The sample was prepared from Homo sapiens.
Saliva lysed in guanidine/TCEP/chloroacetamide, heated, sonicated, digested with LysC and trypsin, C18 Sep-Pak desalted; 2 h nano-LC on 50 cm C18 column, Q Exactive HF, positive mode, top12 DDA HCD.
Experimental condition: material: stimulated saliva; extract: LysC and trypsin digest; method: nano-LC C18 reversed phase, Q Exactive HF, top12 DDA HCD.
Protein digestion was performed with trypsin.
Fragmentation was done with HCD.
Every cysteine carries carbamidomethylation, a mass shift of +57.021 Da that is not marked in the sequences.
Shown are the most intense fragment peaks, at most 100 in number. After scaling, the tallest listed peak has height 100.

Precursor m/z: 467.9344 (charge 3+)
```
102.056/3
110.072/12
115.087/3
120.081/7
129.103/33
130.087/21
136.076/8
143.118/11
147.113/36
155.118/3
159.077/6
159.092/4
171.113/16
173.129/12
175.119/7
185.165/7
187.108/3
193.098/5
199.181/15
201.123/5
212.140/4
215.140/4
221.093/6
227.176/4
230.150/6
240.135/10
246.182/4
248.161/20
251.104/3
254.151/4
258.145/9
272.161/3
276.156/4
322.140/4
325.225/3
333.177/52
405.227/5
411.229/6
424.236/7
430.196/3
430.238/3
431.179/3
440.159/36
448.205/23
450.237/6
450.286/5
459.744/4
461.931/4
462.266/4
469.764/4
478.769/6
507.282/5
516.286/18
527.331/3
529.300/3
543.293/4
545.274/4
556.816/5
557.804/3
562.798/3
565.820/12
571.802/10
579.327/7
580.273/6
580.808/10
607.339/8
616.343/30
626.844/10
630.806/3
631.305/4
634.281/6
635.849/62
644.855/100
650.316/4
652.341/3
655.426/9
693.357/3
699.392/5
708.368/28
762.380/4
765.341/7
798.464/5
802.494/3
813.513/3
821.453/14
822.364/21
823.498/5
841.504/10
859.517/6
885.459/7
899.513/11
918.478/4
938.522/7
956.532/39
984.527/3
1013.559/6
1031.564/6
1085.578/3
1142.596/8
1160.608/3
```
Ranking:
1. LGTVIRKWN(deam)GEK (99%)
Molecular formula: C63H104N18O18 | Calculated mass: 1400.7776 Da | Intensity explained: 52% | Bond coverage: 11 of 11 | Measured neutral mass: 1400.781 Da | Residues whose order the peaks leave open: none
Ions assigned: 147.113 (y1 +K), 276.156 (y2 +E), 333.177 (y3 +G), 448.205 (y4 +N(deam)), 634.281 (y5 +W), 762.380 (y6 +K), 918.478 (y7 +R), 459.744 (y7(2+)), 1031.564 (y8 +I), 516.286 (y8(2+)), 565.820 (y9(2+) +V), 616.343 (y10(2+) +T), 411.229 (y10(3+)), 644.855 (y11(2+) +G), 430.238 (y11(3+)), 171.113 (b2 +LG), 272.161 (b3 +T), 129.103 (y1-18), 130.087 (y1-17), 258.145 (y2-18), 430.196 (y4-18), 431.179 (y4-17), 1013.559 (y8-18), 507.282 (y8-18(2+)), 556.816 (y9-18(2+)), 607.339 (y10-18(2+)), 635.849 (y11-18(2+)), 254.151 (b3-18), 143.118 (a2), 461.931 (prec-18(3+)), 159.077 (GT internal), 173.129 (TV-28 internal), 201.123 (TV internal), 102.056 (immonium E), 159.092 (immonium W), 462.266 (prec-18(3+)+i)